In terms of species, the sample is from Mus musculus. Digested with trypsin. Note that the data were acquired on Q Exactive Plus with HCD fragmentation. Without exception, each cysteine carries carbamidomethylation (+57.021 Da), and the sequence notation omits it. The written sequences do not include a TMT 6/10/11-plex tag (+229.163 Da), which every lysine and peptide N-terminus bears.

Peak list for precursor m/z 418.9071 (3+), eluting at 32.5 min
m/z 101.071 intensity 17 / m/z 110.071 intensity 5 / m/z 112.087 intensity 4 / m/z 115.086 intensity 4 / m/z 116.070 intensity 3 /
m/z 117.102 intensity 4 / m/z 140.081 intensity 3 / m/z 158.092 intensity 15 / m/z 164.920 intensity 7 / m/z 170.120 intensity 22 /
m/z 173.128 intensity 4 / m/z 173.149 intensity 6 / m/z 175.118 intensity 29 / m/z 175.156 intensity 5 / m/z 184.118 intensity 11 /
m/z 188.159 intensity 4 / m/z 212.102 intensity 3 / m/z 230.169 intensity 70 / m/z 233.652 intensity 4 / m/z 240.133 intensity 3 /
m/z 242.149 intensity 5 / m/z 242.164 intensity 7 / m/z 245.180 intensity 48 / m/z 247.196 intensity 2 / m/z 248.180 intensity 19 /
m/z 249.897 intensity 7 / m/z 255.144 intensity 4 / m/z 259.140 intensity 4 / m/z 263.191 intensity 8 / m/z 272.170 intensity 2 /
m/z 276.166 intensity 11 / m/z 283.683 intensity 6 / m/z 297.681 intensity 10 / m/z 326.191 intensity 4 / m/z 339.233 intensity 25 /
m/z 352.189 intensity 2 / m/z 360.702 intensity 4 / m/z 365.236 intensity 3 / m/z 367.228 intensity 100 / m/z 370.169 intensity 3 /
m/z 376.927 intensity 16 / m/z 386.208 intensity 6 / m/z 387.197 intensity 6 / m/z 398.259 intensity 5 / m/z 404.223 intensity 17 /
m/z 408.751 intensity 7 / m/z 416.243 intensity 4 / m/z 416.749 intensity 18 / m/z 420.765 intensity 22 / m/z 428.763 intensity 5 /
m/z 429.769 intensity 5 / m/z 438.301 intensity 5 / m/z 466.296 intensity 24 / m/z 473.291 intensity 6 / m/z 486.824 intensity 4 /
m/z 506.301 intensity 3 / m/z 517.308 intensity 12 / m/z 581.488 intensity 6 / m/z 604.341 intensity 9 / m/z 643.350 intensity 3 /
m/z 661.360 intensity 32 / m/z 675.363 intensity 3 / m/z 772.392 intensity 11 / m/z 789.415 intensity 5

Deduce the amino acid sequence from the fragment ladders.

Precursor record: m/z 418.9071 | charge 3+ | neutral mass 1253.699 Da.

y ladder (C-terminus first), start = water + proton (19.018):
y1 175.118: +156.100 = R
y2 276.166: +101.048 = T
y3 404.223: +128.057 = Q
y4 517.308: +113.085 = L/I
y5 604.341: +87.033 = S
y6 661.360: +57.019 = G
y7 789.415: +128.055 = Q
From the last y ion to the intact peptide (MH+): 465.29 = a gap that fits H + V, after taking off the terminal +229.16 (order open)

We read the b series from the N-terminus, starting from a proton (1.007):
b1 367.228: +366.221 = H with the terminal +229.16
b2 466.296: +99.068 = V

The matching sequence is HVQGSLQTR, which has a calculated mass of 1253.704 Da. The steps do not tell L from I, so the letters chosen there are not shown by the ladders.

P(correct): 99%
What each peak is:
- 367.23: b1
- 230.17: cleaved tag
- 661.36: y6
- 175.12: y1
- 339.23: a1
- 466.30: b2
- 101.07: immonium Q
- 404.22: y3
- 158.09: y1-NH3
- 517.31: y4
- 772.39: y7-NH3
- 184.12: b1++
- 276.17: y2
- 297.68: b3++
- 604.34: y5
- 387.20: y3-NH3
- 242.15: internal LQ
- 789.42: y7
- 438.30: a2
- 110.07: immonium H
- 259.14: y2-NH3
- 112.09: immonium R-NH3
- 326.19: b4++
- 360.70: b5-H2O++
- 233.65: b2++
- 643.35: y6-H2O